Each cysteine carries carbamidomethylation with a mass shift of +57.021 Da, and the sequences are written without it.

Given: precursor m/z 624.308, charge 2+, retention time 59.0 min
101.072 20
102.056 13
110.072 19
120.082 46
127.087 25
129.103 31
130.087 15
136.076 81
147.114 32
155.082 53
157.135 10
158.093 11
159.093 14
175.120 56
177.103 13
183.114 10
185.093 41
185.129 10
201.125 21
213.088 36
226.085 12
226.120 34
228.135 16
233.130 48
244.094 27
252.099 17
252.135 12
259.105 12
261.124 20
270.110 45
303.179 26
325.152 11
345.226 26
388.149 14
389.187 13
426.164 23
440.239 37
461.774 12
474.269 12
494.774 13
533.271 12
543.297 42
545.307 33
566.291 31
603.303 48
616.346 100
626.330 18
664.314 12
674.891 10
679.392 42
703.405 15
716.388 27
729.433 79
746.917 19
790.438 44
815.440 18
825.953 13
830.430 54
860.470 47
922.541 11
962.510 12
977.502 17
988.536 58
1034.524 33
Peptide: GSNEMIAAEGIR
Certainty: near certain
Modifications: none
Share of listed intensity explained: 23%
Bonds covered: 8 of 11
Source protein: T-complex protein 1 subunit epsilon (CCT5, Q59Z12)
Organism: Candida albicans
Measured neutral mass: 1246.601 Da
Annotation:
mz,ion
102.056,immonium E
158.093,y1-NH3
175.120,y1
259.105,b3
345.226,y3
388.149,b4
474.269,y4
545.307,y5
616.346,y6
729.433,y7
860.470,y8
Apparently also in the isolation window: DPGFNLYHGAR (2+), giving b2 213.088, b3 270.110, y3 303.179, y4 440.239, y5 603.303, y6 716.388, y7 830.430, y8 977.502, y9 1034.524

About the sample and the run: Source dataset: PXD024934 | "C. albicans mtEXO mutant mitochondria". Organism(s): Candida albicans. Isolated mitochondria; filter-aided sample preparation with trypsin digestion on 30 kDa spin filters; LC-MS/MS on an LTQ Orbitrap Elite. Experimental condition: material: isolated mitochondria; extract: FASP trypsin digest. The digestion used trypsin. Spectra were acquired by HCD fragmentation; the instrument was LTQ Orbitrap Elite.